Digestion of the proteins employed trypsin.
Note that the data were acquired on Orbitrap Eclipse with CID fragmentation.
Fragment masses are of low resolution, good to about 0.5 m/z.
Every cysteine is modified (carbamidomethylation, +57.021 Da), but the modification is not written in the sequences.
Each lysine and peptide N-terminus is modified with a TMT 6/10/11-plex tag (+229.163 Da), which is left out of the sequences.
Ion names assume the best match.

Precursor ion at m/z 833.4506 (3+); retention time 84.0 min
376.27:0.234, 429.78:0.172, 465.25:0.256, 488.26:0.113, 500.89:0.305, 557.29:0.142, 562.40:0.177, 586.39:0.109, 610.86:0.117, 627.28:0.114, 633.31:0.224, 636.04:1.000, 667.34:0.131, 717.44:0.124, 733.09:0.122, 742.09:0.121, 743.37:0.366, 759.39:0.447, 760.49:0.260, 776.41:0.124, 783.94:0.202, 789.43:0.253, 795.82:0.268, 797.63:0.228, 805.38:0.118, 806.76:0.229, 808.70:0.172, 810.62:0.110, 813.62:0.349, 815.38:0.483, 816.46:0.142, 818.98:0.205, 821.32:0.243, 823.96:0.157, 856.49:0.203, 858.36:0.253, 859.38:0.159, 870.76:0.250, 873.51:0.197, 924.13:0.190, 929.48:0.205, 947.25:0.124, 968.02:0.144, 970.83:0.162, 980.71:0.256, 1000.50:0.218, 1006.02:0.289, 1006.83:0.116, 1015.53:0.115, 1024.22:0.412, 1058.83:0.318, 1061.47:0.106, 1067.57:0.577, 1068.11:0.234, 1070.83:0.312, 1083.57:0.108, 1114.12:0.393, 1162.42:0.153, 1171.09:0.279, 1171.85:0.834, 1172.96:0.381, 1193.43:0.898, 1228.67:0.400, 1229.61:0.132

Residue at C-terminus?
R = arginine.

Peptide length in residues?
A total of 22 residues.

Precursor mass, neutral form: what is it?
M = (m/z − 1.00728) × 3 = 2497.330 Da.

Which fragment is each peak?
586.39,y5
760.49,y7 +SS
873.51,y8 +I
636.04,y12++
821.32,y16++
870.76,y17++ +V
970.83,y19++ +AE
1006.02,y20++ +A
1070.83,y21++ +E
488.26,b2 +EE
759.39,b5 +AAE
929.48,b7 +VA
1000.50,b8 +A
1228.67,b10 +LD
813.62,b14++
1114.12,b20++
856.49,y8-NH3
1229.61,b10 isotope

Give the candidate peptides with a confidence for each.
EEAAEVAALDVANIISSTGRPR - very strong